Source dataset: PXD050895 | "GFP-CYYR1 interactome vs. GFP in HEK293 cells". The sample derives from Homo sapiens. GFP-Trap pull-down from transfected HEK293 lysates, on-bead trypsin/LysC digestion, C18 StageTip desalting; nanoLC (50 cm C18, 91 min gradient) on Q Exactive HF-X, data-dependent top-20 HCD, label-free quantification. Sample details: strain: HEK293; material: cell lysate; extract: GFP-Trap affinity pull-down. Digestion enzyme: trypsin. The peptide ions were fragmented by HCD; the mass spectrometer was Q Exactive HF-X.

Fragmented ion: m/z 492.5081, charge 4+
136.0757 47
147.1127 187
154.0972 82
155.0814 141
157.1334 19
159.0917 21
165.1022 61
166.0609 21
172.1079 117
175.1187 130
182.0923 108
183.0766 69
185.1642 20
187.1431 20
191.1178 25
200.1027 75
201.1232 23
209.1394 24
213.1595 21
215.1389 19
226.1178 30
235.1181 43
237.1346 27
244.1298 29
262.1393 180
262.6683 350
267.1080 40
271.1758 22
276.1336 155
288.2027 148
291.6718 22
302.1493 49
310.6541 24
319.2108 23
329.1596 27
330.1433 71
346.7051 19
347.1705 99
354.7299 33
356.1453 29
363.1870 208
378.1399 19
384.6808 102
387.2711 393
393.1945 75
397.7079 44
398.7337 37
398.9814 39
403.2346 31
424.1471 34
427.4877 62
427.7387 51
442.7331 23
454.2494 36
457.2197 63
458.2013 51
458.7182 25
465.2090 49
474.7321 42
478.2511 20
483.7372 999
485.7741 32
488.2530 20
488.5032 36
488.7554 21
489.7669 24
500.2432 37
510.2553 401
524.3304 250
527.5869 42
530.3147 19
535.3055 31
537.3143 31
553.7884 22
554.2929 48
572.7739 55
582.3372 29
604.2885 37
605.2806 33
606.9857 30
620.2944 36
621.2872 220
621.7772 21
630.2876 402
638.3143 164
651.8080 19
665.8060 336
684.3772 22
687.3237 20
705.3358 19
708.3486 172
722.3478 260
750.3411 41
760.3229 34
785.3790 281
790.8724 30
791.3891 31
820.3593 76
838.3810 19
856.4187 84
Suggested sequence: MEDRLDRLDDAIHVLR (confidence 0.99)
PTMs: none
Monoisotopic mass: 1966.0054 Da
Precursor error: -1.1 ppm
Share of listed intensity explained: 36%
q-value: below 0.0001
From protein: Transcription factor 12 (TCF12, Q99081)
Organism: Homo sapiens
Assignments:
- y1, 175.1187
- y2, 288.2027
- y3, 387.2711
- y4, 524.3304
- y4²⁺, 262.6683
- y5²⁺, 319.2108
- y6²⁺, 354.7299
- y10³⁺, 403.2346
- y13⁴⁺, 398.7337
- y14⁴⁺, 427.4877
- b6, 760.3229
- b7²⁺, 458.7182
- b9²⁺, 572.7739
- b10²⁺, 630.2876
- b11²⁺, 665.8060
- b12²⁺, 722.3478
- b13²⁺, 790.8724
- b13³⁺, 527.5869
- y2-NH3, 271.1758
- b10-H2O²⁺, 621.2872
- b10-NH3²⁺, 621.7772
- precursor-NH3⁴⁺, 488.2530
- internal DRLD, 500.2432
- y13⁴⁺ iso1, 398.9814
- y14⁴⁺ iso1, 427.7387
- precursor-NH3⁴⁺ iso1, 488.5032
- precursor-NH3⁴⁺ iso2, 488.7554